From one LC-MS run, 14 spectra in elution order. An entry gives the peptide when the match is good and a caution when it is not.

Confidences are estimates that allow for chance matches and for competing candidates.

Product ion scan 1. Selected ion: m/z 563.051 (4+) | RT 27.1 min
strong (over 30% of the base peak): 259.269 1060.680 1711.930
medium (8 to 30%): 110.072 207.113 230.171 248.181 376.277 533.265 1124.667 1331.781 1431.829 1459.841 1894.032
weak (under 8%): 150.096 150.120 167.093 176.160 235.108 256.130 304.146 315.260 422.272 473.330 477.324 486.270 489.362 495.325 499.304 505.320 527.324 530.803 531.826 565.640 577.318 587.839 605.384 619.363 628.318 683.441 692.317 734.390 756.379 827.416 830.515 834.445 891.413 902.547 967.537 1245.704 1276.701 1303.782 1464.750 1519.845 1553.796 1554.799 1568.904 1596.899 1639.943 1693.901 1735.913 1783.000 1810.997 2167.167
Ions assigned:
376.277,y(1)
477.324,y(2)
605.384,y(3)
1519.845,y(11)
1735.913,y(13)
1464.750,b(11)-NH3
486.270,a(2)
110.072,imm H
230.171,cleaved tag
Interpretation: (tmt)-M(ox)HDTSGQRPIIM(diox)QTK(tmt) (40%)

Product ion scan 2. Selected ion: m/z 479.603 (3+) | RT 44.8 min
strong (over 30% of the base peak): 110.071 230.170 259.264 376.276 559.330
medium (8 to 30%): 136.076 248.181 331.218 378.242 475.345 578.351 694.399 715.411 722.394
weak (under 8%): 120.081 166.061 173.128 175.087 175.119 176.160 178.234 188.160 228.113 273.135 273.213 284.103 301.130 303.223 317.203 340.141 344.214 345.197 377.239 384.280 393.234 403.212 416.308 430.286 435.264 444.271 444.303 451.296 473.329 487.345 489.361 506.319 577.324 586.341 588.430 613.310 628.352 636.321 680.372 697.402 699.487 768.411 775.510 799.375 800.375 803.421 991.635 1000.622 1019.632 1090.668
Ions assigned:
376.276,y(1)
578.351,y(2)
715.411,y(3)
331.218,b(1)
444.303,b(2)
559.330,b(3)
722.394,b(4)
697.402,y(3)-H2O
303.223,a(1)
416.308,a(2)
694.399,a(4)
273.135,internal YH-CO
301.130,internal YH
340.141,internal HW(ox)
110.071,imm H
136.076,imm Y
230.170,cleaved tag
Interpretation: (tmt)-TIDYHW(ox)K(tmt) (75%)

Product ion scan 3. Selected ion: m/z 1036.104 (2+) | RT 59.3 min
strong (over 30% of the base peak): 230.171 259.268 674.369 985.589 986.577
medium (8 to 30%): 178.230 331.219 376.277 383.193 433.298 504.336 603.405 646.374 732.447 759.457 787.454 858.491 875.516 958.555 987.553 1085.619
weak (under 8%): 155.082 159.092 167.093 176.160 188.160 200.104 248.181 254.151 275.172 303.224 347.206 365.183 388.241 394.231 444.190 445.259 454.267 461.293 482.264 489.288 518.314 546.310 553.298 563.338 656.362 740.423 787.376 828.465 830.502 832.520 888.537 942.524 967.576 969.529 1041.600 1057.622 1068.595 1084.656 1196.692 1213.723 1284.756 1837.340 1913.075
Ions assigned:
376.277,y(1)
433.298,y(2)
504.336,y(3)
603.405,y(4)
732.447,y(5)
888.537,y(7)
985.589,y(8)
1084.656,y(9)
331.219,b(1)
388.241,b(2)
489.288,b(3)
546.310,b(4)
674.369,b(5)
787.454,b(6)
858.491,b(7)
1085.619,b(9)
967.576,y(8)-H2O
656.362,b(5)-H2O
969.529,b(8)-NH3
1068.595,b(9)-NH3
303.224,a(1)
461.293,a(3)
518.314,a(4)
646.374,a(5)
759.457,a(6)
830.502,a(7)
1057.622,a(9)
155.082,internal PG
200.104,internal AQ
254.151,internal VPG
383.193,internal PGVE
482.264,internal PGVEV
553.298,internal PGVEVA
230.171,cleaved tag
Interpretation: (tmt)-TGTGQLAQVPGVEVAGK(tmt) as its M+1 isotope (99%)
Modifications: a TMT 6/10/11-plex tag on the N-terminus and a TMT 6/10/11-plex tag on K17 | Matched intensity: 56% | Species: Bacillus subtilis

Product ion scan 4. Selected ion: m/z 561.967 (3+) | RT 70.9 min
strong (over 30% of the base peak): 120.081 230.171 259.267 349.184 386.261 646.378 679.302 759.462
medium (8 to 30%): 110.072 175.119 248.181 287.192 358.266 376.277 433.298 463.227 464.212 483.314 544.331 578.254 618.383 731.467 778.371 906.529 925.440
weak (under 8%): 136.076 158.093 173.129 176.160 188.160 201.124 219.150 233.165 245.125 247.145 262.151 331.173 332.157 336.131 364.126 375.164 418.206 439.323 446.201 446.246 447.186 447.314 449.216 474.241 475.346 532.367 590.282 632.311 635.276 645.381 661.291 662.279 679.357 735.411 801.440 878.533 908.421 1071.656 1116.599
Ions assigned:
175.119,y(1)
262.151,y(2)
349.184,y(3)
464.212,y(4)
578.254,y(5)
679.302,y(6)
778.371,y(7)
925.440,y(8)
463.227,y(8)(2+)
287.192,b(1)
386.261,b(2)
483.314,b(3)
646.378,b(4)
759.462,b(5)
906.529,b(6)
158.093,y(1)-NH3
245.125,y(2)-NH3
331.173,y(3)-H2O
332.157,y(3)-NH3
446.201,y(4)-H2O
447.186,y(4)-NH3
661.291,y(6)-H2O
662.279,y(6)-NH3
908.421,y(8)-NH3
358.266,a(2)
618.383,a(4)
731.467,a(5)
878.533,a(6)
173.129,internal VT-CO
201.124,internal VT
219.150,internal FV-CO
247.145,internal FV
120.081,imm F
136.076,imm Y
230.171,cleaved tag
Interpretation: (tmt)-GVPYLFVTNN(deam)SSR (98%)
Modifications: a TMT 6/10/11-plex tag on the N-terminus and deamidation on N10 | Matched intensity: 74% | Species: Bacillus subtilis

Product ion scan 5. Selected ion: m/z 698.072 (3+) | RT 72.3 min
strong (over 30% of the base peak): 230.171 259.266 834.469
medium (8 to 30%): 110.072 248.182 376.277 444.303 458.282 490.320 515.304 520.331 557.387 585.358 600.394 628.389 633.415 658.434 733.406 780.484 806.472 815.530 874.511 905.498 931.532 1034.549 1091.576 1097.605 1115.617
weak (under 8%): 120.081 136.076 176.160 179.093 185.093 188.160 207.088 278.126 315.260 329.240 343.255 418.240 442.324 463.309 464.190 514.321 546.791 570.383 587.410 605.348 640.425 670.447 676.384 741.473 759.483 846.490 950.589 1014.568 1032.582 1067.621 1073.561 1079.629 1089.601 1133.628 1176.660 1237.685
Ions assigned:
376.277,y(1)
490.320,y(2)
605.348,y(3)
676.384,y(4)
733.406,y(5)
846.490,y(6)
444.303,b(2)
557.387,b(3)
658.434,b(4)
759.483,b(5)
874.511,b(6)
931.532,b(7)
1032.582,b(8)
1133.628,b(9)
640.425,b(4)-H2O
741.473,b(5)-H2O
1014.568,b(8)-H2O
1115.617,b(9)-H2O
230.171,cleaved tag
Interpretation: (tmt)-TLITTDGTTLLGADNK(tmt) (99%)
Modifications: a TMT 6/10/11-plex tag on the N-terminus and a TMT 6/10/11-plex tag on K16 | Matched intensity: 29% | Species: Bacillus subtilis

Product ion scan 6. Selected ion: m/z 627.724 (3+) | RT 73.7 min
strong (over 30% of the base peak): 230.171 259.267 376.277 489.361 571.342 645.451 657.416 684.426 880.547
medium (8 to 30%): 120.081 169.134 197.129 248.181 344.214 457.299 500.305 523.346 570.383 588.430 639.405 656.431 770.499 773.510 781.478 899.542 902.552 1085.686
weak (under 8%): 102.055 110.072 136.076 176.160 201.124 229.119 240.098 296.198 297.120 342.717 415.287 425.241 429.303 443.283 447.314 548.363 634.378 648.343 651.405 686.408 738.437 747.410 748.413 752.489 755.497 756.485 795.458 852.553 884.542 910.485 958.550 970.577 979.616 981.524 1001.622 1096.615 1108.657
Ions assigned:
376.277,y(1)
489.361,y(2)
588.430,y(3)
645.451,y(4)
773.510,y(5)
902.552,y(6)
1001.622,y(7)
344.214,b(1)
443.283,b(2)
500.305,b(3)
571.342,b(4)
684.426,b(5)
781.478,b(6)
880.547,b(7)
979.616,b(8)
1108.657,b(9)
756.485,y(5)-NH3
884.542,y(6)-H2O
415.287,a(2)
656.431,a(5)
852.553,a(7)
169.134,internal PV-CO
197.129,internal PV
201.124,internal VE-CO
229.119,internal VE
296.198,internal PVV
425.241,internal PVVE
102.055,imm E
230.171,cleaved tag
Interpretation: (tmt)-NVGAIPVVEQGVLK(tmt) (99%)
Modifications: a TMT 6/10/11-plex tag on the N-terminus and a TMT 6/10/11-plex tag on K14 | Matched intensity: 59% | Species: Bacillus subtilis

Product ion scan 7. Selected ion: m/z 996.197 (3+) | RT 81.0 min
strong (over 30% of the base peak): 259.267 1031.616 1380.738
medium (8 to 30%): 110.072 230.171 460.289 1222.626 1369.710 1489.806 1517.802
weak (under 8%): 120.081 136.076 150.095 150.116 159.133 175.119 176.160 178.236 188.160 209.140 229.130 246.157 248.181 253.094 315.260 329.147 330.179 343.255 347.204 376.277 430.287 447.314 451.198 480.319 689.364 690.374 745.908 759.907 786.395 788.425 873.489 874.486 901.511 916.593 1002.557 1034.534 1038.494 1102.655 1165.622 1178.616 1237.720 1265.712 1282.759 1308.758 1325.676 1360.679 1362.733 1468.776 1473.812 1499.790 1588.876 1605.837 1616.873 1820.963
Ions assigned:
175.119,y(1)
246.157,y(2)
347.204,y(3)
460.289,y(4)
689.364,y(6)
788.425,y(7)
901.511,y(8)
1002.557,y(9)
1165.622,y(10)
1369.710,y(12)
1468.776,y(13)
1605.837,y(14)
343.255,b(1)
430.287,b(2)
916.593,b(4)
1031.616,b(5)
1102.655,b(6)
1265.712,b(7)
1380.738,b(8)
1517.802,b(9)
1616.873,b(10)
1820.963,b(12)
229.130,y(2)-NH3
330.179,y(3)-NH3
1362.733,b(8)-H2O
1499.790,b(9)-H2O
1034.534,b(14)-NH3(2+)
315.260,a(1)
1237.720,a(7)
1489.806,a(9)
1588.876,a(10)
253.094,internal DH
329.147,internal VND
110.072,imm H
120.081,imm F
136.076,imm Y
230.171,cleaved tag
Interpretation: (tmt)-ISK(tmt)EDAYDHVFGYTIVNDITAR as its M+1 isotope (99%)
Modifications: a TMT 6/10/11-plex tag on the N-terminus and a TMT 6/10/11-plex tag on K3 | Matched intensity: 70% | Species: Bacillus subtilis

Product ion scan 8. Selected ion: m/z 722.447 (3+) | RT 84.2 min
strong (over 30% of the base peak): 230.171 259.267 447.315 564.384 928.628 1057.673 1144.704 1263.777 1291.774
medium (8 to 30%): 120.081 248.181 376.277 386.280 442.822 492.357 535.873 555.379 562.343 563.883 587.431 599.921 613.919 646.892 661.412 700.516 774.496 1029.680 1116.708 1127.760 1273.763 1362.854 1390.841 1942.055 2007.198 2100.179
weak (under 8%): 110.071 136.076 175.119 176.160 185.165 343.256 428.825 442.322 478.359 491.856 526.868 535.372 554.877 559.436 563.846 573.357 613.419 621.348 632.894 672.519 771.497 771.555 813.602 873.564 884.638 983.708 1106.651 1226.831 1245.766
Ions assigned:
376.277,y(1)
447.315,y(2)
562.343,y(3)
661.412,y(4)
774.496,y(5)
873.564,y(6)
587.431,b(1)
700.516,b(2)
813.602,b(3)
928.628,b(4)
1057.673,b(5)
1144.704,b(6)
1291.774,b(7)
1390.841,b(8)
563.846,b(6)-H2O(2+)
1273.763,b(7)-H2O
559.436,a(1)
672.519,a(2)
1029.680,a(5)
1116.708,a(6)
1263.777,a(7)
1362.854,a(8)
120.081,imm F
230.171,cleaved tag
Interpretation: (tmt)-K(tmt)LLDESFVIVDAK(tmt) as its M+1 isotope (99%)
Modifications: a TMT 6/10/11-plex tag on the N-terminus, a TMT 6/10/11-plex tag on K1 and a TMT 6/10/11-plex tag on K13 | Matched intensity: 54% | Species: Bacillus subtilis

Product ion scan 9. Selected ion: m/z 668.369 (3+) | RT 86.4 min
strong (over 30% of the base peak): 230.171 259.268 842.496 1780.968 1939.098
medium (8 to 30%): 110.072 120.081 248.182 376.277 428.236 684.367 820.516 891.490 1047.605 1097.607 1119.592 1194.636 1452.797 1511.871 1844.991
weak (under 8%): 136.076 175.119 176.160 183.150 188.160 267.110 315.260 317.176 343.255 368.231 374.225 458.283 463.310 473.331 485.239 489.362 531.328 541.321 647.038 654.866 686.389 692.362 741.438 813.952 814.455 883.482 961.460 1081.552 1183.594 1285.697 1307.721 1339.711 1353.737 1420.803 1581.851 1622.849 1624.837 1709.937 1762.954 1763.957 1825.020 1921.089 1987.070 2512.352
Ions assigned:
376.277,y(1)
489.362,y(2)
820.516,y(5)
1285.697,y(9)
1511.871,y(11)
813.952,y(12)(2+)
1183.594,b(8)
428.236,b(2)-CH4SO
541.321,b(3)-CH4SO
741.438,b(5)-CH4SO
1119.592,b(8)-CH4SO
647.038,parent-CH4SO(3+)
120.081,imm F
230.171,cleaved tag
Interpretation: (tmt)-M(ox)DLLSIQDPSFLK(tmt) with a sodium ion in place of a proton (+21.982 Da) (unlocalised) (40%)

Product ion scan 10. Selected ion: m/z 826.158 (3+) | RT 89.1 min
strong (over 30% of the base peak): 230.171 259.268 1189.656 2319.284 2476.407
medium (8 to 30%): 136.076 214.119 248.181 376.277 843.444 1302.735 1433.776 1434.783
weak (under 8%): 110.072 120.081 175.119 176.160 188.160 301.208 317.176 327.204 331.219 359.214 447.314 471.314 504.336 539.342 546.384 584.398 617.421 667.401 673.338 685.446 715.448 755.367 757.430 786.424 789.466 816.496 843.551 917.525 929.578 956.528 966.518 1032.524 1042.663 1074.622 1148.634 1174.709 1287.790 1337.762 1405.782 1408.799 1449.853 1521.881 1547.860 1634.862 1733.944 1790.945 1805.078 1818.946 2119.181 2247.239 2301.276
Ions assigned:
175.119,y(1)
715.448,y(7)
816.496,y(8)
929.578,y(9)
1042.663,y(10)
301.208,b(1)
1074.622,b(6)
1189.656,b(7)
1302.735,b(8)
1433.776,b(9)
1405.782,a(9)
230.171,cleaved tag
1434.783,b(9)+i
Interpretation: (tmt)-ATK(tmt)GEEDLMIITASGVLIR as its M+1 isotope (90%)
Modifications: a TMT 6/10/11-plex tag on the N-terminus and a TMT 6/10/11-plex tag on K3 | Matched intensity: 26% | Species: Bacillus subtilis

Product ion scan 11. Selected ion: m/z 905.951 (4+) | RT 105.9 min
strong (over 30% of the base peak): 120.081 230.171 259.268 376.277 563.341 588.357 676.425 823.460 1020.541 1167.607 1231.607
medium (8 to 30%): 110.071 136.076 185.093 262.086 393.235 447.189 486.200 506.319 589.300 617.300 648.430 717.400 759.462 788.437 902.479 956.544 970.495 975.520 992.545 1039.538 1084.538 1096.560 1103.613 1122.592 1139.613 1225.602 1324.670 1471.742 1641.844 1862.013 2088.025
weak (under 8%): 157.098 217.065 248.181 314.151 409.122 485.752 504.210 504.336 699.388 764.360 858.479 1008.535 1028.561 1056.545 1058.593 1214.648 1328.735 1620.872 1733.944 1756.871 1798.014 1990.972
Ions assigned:
376.277,y(1)
588.357,y(3)
717.400,y(4)
788.437,y(5)
902.479,y(6)
1039.538,y(7)
1096.560,y(8)
1225.602,y(9)
1324.670,y(10)
1471.742,y(11)
1641.844,y(13)
393.235,b(1)
506.319,b(2)
563.341,b(3)
676.425,b(4)
823.460,b(5)
699.388,y(4)-H2O
759.462,b(5)-CH4SO
648.430,a(4)
157.098,internal GV
185.093,internal PS
110.071,imm H
120.081,imm F
136.076,imm Y
230.171,cleaved tag
Interpretation: (tmt)-YIGIM(ox)MN(deam)FFGVPSFEGIFVEGHNAEPDK(tmt) (75%); alternatively (tmt)-YIGIM(ox)MNFFGVPSFEGIFVEGHNAEPDK(tmt) as its M+1 isotope (15%)
Species: Bacillus subtilis

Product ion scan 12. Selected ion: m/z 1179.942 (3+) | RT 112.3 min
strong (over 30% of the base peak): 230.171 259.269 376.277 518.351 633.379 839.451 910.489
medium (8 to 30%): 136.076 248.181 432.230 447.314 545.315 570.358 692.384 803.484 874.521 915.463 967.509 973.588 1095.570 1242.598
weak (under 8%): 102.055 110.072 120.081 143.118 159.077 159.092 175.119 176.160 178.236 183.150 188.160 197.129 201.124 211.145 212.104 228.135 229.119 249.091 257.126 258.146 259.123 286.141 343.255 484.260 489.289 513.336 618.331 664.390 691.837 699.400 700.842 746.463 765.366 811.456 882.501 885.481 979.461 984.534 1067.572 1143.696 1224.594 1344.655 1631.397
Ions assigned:
376.277,y(1)
447.314,y(2)
518.351,y(3)
633.379,y(4)
746.463,y(5)
803.484,y(6)
874.521,y(7)
973.588,y(8)
1143.696,y(10)
432.230,b(2)
545.315,b(3)
692.384,b(4)
839.451,b(5)
910.489,b(6)
967.509,b(7)
1095.570,b(8)
1242.598,b(9)
1224.594,b(9)-H2O
664.390,a(4)
811.456,a(5)
1067.572,a(8)
159.077,internal TG
201.124,internal DL-CO
228.135,internal VAG
229.119,internal DL
249.091,internal M(ox)T
257.126,internal AGQ
258.146,internal TGV
286.141,internal GVE
102.055,imm E
120.081,imm F
136.076,imm Y
230.171,cleaved tag
Interpretation: (tmt)-SDLFFAGQM(ox)TGVEGYVESAASGLVAGIN(deam)AAK(tmt) as its M+2 isotope (90%)
Modifications: a TMT 6/10/11-plex tag on the N-terminus, oxidation on M9, deamidation on N28 and a TMT 6/10/11-plex tag on K31 | Matched intensity: 68% | Species: Bacillus subtilis

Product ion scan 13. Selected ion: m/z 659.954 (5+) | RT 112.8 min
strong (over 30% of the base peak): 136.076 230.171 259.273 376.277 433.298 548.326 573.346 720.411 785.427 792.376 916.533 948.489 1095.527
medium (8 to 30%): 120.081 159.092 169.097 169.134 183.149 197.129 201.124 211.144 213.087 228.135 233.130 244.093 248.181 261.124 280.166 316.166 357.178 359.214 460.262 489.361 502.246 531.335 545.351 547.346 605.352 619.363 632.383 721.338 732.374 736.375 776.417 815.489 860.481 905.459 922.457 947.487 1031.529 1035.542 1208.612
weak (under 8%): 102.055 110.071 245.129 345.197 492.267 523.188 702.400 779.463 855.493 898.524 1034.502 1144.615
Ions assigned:
376.277,y(1)
433.298,y(2)
548.326,y(3)
619.363,y(4)
720.411,y(5)
916.533,y(7)
359.214,b(1)
460.262,b(2)
573.346,b(3)
785.427,b(5)
948.489,b(6)
1095.527,b(7)
1208.612,b(8)
702.400,y(5)-H2O
898.524,y(7)-H2O
1031.529,b(7)-CH4SO
1144.615,b(8)-CH4SO
545.351,a(3)
169.097,internal PA
169.134,internal PV-CO
183.149,internal LP-CO
197.129,internal PV
201.124,internal VT
211.144,internal LP
213.087,internal PD
228.135,internal LN
244.093,internal NE
316.166,internal PAF
357.178,internal LNE
502.246,internal PAFW
523.188,internal PDYM(ox)
102.055,imm E
120.081,imm F
136.076,imm Y
159.092,imm W
230.171,cleaved tag
Interpretation: (tmt)-ETLPDYM(ox)IPAFWVTLNELPVTAN(deam)GK(tmt) as its M+1 isotope (85%)
Modifications: a TMT 6/10/11-plex tag on the N-terminus, oxidation on M7, deamidation on N23 and a TMT 6/10/11-plex tag on K25 | Matched intensity: 67%

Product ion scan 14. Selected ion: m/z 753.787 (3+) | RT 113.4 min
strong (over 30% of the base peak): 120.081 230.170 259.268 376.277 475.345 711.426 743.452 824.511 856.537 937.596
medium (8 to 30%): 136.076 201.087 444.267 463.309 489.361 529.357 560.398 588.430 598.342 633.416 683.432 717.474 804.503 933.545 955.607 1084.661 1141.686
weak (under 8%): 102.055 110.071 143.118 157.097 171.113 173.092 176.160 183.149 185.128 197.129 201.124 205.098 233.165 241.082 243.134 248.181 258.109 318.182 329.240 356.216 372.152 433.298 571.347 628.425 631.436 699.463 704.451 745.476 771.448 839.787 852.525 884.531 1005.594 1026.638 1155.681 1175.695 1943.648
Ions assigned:
376.277,y(1)
475.345,y(2)
588.430,y(3)
717.474,y(4)
804.503,y(5)
933.545,y(6)
329.240,b(1)
444.267,b(2)
598.342,b(4)
711.426,b(5)
824.511,b(6)
937.596,b(7)
1084.661,b(8)
1141.686,b(9)
699.463,y(4)-H2O
683.432,a(5)
143.118,internal GL-CO
171.113,internal GL
173.092,internal AE-CO
185.128,internal LA
201.087,internal AE
205.098,internal FG
243.134,internal EL
318.182,internal LFG
102.055,imm E
120.081,imm F
230.170,cleaved tag
Interpretation: (tmt)-VDPGLILFGLAESELVK(tmt) as its M+1 isotope (99%)
Modifications: a TMT 6/10/11-plex tag on the N-terminus and a TMT 6/10/11-plex tag on K17 | Matched intensity: 61% | Species: Bacillus subtilis

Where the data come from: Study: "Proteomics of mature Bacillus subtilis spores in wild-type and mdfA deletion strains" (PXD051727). Taxonomy: Bacillus subtilis PY79. Conditions of this sample: strain: PY79; material: mature spores; extract: high pH reversed-phase peptide fraction; fraction: 5. Proteins were subjected to digestion with trypsin. Measurements were performed with Orbitrap Fusion as the instrument.